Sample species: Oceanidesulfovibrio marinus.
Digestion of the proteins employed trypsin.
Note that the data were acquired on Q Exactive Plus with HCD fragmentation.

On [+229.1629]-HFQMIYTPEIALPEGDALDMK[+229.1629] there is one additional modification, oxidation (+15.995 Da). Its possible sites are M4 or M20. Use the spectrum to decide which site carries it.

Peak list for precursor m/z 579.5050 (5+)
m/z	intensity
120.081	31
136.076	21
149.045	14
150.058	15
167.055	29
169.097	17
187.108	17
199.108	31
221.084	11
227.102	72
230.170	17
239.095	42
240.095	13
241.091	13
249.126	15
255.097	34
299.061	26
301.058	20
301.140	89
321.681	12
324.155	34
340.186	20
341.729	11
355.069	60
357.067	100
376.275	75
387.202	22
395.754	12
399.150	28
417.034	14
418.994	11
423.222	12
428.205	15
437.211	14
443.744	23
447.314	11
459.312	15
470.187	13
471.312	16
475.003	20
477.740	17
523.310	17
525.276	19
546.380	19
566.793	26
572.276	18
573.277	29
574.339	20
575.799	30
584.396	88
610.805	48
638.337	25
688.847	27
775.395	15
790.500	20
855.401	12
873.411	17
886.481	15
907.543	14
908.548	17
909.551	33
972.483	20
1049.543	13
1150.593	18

The modification is on M20: [+229.1629]-HFQMIYTPEIALPEGDALDM[+15.9949]K[+229.1629]. Looking at b7^2 at 575.799, y9^2 at 610.805 and b9^2 at 688.847, the match is with M20, not with M4.

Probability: 99%
Marked peaks:
imm. F	120.081
imm. Y	136.076
intact tag	230.170
b3^2	321.681
int. PEI	340.186
y1	376.275
b4^2	387.202
int. PEGD	399.150
b5^2	443.744
y2-CH4SO	459.312
int. PEGDA	470.187
y2	523.310
b6^2	525.276
b7-H2O^2	566.793
y3-CH4SO	574.339
b7^2	575.799
y9^2	610.805
y3	638.337
b9^2	688.847
b5	886.481
b6	1049.543
b7	1150.593